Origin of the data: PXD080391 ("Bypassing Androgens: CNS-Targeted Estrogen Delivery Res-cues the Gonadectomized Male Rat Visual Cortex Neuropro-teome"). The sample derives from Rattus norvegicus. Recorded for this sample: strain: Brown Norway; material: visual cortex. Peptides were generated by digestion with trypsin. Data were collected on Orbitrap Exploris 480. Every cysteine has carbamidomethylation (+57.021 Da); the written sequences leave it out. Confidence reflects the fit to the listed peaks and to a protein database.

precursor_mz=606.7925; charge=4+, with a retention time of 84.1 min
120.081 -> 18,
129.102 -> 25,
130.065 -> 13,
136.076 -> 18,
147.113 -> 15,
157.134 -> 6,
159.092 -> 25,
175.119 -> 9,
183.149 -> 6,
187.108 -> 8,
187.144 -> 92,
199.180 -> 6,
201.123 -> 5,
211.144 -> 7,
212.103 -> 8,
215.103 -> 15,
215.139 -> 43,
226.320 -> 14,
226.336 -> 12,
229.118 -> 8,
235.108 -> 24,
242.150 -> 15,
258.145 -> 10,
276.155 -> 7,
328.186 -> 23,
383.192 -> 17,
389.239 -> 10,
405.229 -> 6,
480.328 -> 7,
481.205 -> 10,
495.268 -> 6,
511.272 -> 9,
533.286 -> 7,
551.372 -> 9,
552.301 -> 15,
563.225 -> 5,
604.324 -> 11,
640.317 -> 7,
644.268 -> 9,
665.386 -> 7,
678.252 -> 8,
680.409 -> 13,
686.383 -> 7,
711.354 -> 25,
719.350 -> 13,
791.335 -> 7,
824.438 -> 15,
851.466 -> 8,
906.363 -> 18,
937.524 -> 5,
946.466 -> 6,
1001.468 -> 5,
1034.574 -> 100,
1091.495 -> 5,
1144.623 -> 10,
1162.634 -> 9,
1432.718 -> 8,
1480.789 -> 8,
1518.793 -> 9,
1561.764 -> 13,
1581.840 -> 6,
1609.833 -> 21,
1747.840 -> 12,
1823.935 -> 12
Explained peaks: 147.11 is y1 +K | 276.16 is y2 +E | 389.24 is y3 +L | 552.30 is y4 +Y | 665.39 is y5 +L | 851.47 is y6 +W | 1518.79 is y12 | 563.23 is b4 | 678.25 is b5 +D | 791.34 is b6 +L | 906.36 is b7 +D | 129.10 is y1-18 | 258.15 is y2-18 | 235.11 is a2 | 481.21 is int. HDLD | 120.08 is imm(F) | 136.08 is imm(Y) | 159.09 is imm(W)
Peptide matches:
- DFYHDLDPNEAKQWLYLEK 99%
PTMs: none
Calculated monoisotopic mass: 2423.1434 Da
Cleavages seen: 10 of 18
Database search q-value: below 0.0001
Residues the ladder does not order: D1-H4, P8-Q13
Probably mixed in: RIPLAEWESRIEEVDAQMVR (4+, m/z 607.57): 175.12 is y1 | 405.23 is y3 | 480.33 is b4 | 533.29 is y4 | 604.32 is y5 | 680.41 is b6 | 719.35 is y6 | 1432.72 is y12 | 1480.79 is b12 | 1561.76 is y13 | 1609.83 is b13 | 1747.84 is y14 | 1823.94 is b15